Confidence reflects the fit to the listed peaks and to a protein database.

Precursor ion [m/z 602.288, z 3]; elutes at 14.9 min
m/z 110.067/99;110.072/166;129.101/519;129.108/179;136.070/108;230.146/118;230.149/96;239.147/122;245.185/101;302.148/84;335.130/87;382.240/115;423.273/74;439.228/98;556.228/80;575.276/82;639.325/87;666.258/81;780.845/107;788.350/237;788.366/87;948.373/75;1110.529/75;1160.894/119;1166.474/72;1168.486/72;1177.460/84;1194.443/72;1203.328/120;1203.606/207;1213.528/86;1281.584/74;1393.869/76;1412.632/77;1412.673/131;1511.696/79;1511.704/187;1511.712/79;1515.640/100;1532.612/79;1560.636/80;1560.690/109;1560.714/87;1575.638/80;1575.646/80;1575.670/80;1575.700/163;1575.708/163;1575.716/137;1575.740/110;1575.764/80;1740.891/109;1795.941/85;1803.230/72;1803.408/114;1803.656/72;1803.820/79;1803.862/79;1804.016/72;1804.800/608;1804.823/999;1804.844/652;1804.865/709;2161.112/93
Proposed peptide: TKYGNMTEDHVM[Oxidation]HLL
Conf.: moderate, 80%
Lower-ranked matches: TKYGNM[Oxidation]TEDHVMHLL [very low, 10%]
Too few site-determining ions to place the modification firmly.
Species: Homo sapiens
Measured neutral mass: 1803.842 Da
Fragment ions, taking the likeliest candidate:
m/z 110.067/99 = none;110.072/166 = imm H;129.101/519 = none;129.108/179 = none;136.070/108 = none;230.146/118 = none;230.149/96 = b2;239.147/122 = none;245.185/101 = y2;302.148/84 = none;335.130/87 = none;382.240/115 = y3;423.273/74 = none;439.228/98 = none;556.228/80 = none;575.276/82 = none;639.325/87 = none;666.258/81 = none;780.845/107 = b13++;788.350/237 = y13++;788.366/87 = none;948.373/75 = none;1110.529/75 = y9;1160.894/119 = none;1166.474/72 = none;1168.486/72 = none;1177.460/84 = b10;1194.443/72 = none;1203.328/120 = none;1203.606/207 = none;1213.528/86 = none;1281.584/74 = none;1393.869/76 = none;1412.632/77 = y12;1412.673/131 = none;1511.696/79 = y13-CH4SO;1511.704/187 = none;1511.712/79 = none;1515.640/100 = none;1532.612/79 = none;1560.636/80 = b13;1560.690/109 = none;1560.714/87 = none;1575.638/80 = none;1575.646/80 = none;1575.670/80 = none;1575.700/163 = y13;1575.708/163 = none;1575.716/137 = none;1575.740/110 = none;1575.764/80 = none;1740.891/109 = none;1795.941/85 = none;1803.230/72 = none;1803.408/114 = none;1803.656/72 = none;1803.820/79 = none;1803.862/79 = none;1804.016/72 = none;1804.800/608 = none;1804.823/999 = precursor;1804.844/652 = none;1804.865/709 = none;2161.112/93 = none

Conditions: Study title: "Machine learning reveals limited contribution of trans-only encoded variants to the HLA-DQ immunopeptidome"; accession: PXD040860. The sample material stems from Homo sapiens. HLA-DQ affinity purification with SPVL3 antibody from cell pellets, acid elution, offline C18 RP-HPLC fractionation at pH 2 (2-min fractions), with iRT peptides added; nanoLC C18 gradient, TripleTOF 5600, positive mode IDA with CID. The sample: run type: fraction series; strain: IHW09063; material: HLA-homozygous B lymphoblastoid cells; medium: RPMI with 15% fetal bovine serum and sodium pyruvate; extract: HLA-DQ-bound peptides (SPVL3 antibody affinity eluate); fraction: RP-HPLC fraction 22. Prep note: protease digestion skipped. The instrument used was TripleTOF 5600.